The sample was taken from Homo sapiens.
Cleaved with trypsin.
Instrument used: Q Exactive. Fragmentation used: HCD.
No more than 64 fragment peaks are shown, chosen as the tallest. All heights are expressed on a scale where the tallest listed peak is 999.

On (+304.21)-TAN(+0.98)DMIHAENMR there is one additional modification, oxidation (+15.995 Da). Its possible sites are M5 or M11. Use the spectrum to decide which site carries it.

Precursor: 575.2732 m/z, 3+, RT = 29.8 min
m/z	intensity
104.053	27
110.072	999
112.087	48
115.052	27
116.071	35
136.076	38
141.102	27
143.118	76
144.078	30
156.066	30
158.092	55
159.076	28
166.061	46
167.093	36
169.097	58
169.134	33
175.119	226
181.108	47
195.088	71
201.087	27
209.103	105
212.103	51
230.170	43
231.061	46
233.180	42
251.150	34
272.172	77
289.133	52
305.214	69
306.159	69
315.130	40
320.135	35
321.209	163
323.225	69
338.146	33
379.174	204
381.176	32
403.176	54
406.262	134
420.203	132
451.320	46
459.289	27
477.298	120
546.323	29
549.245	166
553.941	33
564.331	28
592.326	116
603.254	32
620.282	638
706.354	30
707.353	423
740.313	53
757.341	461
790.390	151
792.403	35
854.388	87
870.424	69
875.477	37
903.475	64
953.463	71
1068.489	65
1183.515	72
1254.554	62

The modification resides on M5; written in full, (+304.21)-TAN(+0.98)DM(+15.99)IHAENMR. When tested against y6^2 at 379.174, y5 at 620.282 and y6 at 757.341, the placement at M5 holds and the placement at M11 does not.

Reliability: 0.99
Fragment matches:
| m/z | ion |
|---|---|
| 104.053 | M immonium |
| 110.072 | H immonium |
| 112.087 | R-NH3 immonium |
| 158.092 | y1-NH3 |
| 175.119 | y1 |
| 181.108 | internal HA-CO |
| 201.087 | internal AE |
| 209.103 | internal HA |
| 231.061 | internal N(+0.98)D |
| 251.150 | internal IH |
| 289.133 | y2-NH3 |
| 305.214 | cleaved tag |
| 306.159 | y2 |
| 315.130 | internal AEN |
| 320.135 | internal HAE-H2O |
| 338.146 | internal HAE |
| 379.174 | y6^2 |
| 403.176 | y3-NH3 |
| 406.262 | b1 |
| 420.203 | y3 |
| 459.289 | b2-H2O |
| 477.298 | b2 |
| 549.245 | y4 |
| 553.941 | prec-CH4SO^3 |
| 564.331 | a3 |
| 592.326 | b3 |
| 603.254 | y5-NH3 |
| 620.282 | y5 |
| 707.353 | b4 |
| 740.313 | y6-NH3 |
| 757.341 | y6 |
| 790.390 | b5-CH4SO |
| 854.388 | b5 |
| 870.424 | y7 |
| 903.475 | b6-CH4SO |
| 953.463 | y8-CH4SO |
| 1068.489 | y9-CH4SO |
| 1183.515 | y10-CH4SO |
| 1254.554 | y11-CH4SO |